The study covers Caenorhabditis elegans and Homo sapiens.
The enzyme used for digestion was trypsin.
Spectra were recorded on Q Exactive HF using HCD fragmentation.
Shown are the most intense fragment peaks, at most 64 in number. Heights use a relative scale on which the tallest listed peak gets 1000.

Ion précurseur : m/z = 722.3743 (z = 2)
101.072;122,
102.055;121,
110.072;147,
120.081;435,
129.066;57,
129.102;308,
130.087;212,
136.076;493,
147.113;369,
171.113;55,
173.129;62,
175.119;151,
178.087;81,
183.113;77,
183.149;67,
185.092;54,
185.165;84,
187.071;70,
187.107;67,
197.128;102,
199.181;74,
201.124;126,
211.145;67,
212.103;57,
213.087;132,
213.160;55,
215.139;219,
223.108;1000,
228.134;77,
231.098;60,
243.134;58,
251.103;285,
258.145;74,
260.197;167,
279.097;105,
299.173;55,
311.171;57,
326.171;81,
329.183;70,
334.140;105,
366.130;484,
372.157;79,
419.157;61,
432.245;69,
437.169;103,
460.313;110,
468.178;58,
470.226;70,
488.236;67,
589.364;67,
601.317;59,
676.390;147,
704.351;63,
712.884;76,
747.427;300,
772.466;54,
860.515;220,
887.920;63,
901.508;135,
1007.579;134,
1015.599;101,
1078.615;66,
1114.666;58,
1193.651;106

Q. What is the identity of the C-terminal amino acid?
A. Lysine, written K.

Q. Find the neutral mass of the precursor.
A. (m/z − 1.00728) × 2 = 1442.734 Da.

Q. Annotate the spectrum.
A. 102.06 [immonium E], 120.08 [immonium F], 129.10 [y1-H2O], 130.09 [y1-NH3], 136.08 [immonium Y], 147.11 [y1], 173.13 [int(SL-CO)], 183.11 [int(SL-H2O)], 187.07 [int(DA)], 201.12 [int(SL)], 223.11 [a2], 251.10 [b2], 260.20 [y2], 279.10 [int(YD)], 334.14 [int(DAF)], 366.13 [b3], 419.16 [b4-H2O], 437.17 [b4], 460.31 [y4], 589.36 [y5], 676.39 [y6], 747.43 [y7], 860.52 [y8], 1007.58 [y9], 1078.62 [y10], 1193.65 [y11]

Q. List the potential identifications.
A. {"SYDAFIASESLIK": "secure, 99%"}

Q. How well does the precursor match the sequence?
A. Calc. m/z 722.3719, error +3.3 ppm.

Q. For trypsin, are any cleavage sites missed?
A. Count: 0.

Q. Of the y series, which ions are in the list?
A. y1, y2, y4, y5, y6, y7, y8, y9, y10 and y11.